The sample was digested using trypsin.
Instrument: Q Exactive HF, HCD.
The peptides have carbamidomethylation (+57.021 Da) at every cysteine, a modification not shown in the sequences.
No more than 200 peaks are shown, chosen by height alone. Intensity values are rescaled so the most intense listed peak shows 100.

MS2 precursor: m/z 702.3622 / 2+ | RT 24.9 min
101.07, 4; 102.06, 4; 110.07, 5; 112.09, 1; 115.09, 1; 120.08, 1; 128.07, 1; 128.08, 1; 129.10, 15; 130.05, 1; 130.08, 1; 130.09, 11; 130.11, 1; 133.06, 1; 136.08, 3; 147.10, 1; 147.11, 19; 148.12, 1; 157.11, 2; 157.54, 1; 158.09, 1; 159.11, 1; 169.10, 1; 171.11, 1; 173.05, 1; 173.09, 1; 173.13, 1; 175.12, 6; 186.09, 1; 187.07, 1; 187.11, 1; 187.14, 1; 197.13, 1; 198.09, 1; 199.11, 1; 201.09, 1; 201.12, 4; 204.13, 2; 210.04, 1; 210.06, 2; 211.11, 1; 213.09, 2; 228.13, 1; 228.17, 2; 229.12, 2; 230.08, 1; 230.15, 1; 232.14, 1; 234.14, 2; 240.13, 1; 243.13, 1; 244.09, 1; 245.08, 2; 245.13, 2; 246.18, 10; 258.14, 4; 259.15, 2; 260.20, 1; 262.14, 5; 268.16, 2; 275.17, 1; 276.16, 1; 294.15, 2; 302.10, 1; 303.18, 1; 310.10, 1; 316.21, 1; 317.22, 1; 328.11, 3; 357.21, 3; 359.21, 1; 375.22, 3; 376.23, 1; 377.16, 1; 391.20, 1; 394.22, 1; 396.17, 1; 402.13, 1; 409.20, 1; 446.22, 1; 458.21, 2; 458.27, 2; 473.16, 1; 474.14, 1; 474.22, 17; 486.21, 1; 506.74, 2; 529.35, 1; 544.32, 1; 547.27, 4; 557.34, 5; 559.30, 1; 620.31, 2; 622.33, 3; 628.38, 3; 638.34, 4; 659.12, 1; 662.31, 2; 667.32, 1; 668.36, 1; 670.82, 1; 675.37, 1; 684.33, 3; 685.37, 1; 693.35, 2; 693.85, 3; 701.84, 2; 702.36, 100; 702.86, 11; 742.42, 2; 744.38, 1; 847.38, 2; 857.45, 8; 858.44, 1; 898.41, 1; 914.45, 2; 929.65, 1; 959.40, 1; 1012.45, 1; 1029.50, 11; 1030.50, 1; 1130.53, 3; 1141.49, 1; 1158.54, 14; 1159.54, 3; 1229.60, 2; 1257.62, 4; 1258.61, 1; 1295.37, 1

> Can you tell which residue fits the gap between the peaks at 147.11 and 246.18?
The spacing comes out at 99.07. That corresponds to valine (V), residue mass 99.07.

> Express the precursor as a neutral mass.
The m/z less the proton mass (1.00728), all multiplied by 2, is 1402.710 Da.

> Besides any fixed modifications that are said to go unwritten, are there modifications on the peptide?
Yes, the peptide bears deamidation on N8.

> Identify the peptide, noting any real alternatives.
RTTVVANN[Deamidated]GDEVK (confidence 99%)

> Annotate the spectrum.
[(102.06, "immonium E"), (112.09, "immonium R-NH3"), (129.10, "y1-H2O+"), (130.09, "y1-NH3+"), (147.11, "y1+"), (148.12, "y1+ 13C"), (158.09, "internal-AN-CO"), (171.11, "internal-VA"), (173.05, "internal-N[Deamidated]G"), (186.09, "internal-AN"), (201.12, "internal-TV"), (211.11, "internal-EV-H2O"), (228.17, "y2-H2O+"), (229.12, "internal-EV"), (230.08, "internal-NN[Deamidated]"), (245.08, "internal-DE"), (246.18, "y2+"), (357.21, "y3-H2O+"), (359.21, "b3+"), (375.22, "y3+"), (376.23, "y3+ 13C"), (402.13, "internal-NN[Deamidated]GD"), (458.27, "b4+"), (506.74, "b10-NH3++"), (529.35, "a5+"), (547.27, "y5+"), (557.34, "b5+"), (620.31, "b12-H2O++"), (628.38, "b6+"), (662.31, "y6+"), (693.35, "precursor-H2O++"), (693.85, "precursor-NH3++"), (702.36, "precursor++"), (702.86, "precursor++ 13C"), (742.42, "b7+"), (847.38, "y8+"), (857.45, "b8+"), (1012.45, "b10-NH3+"), (1029.50, "b10+"), (1030.50, "b10+ 13C"), (1141.49, "b11-NH3+"), (1158.54, "b11+"), (1159.54, "b11+ 13C"), (1229.60, "y12-H2O+"), (1257.62, "b12+"), (1258.61, "b12+ 13C")]